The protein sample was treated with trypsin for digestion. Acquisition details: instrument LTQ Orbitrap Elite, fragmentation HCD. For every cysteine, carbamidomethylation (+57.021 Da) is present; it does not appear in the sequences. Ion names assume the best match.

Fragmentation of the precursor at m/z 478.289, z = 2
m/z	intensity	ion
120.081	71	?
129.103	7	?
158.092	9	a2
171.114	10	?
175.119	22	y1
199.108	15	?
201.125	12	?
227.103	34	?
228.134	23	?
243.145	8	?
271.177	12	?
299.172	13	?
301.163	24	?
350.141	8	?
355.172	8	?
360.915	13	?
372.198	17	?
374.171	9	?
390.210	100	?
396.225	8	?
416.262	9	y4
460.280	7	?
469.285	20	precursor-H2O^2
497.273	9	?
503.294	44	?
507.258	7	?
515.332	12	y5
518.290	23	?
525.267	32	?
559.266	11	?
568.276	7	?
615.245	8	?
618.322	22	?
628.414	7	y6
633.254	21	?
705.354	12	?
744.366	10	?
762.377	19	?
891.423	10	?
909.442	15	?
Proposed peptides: {"QGAALVLGAR": "highly likely"}
PTMs: none | Monoisotopic mass: 954.5611 Da | Bonds covered: 4 of 9 | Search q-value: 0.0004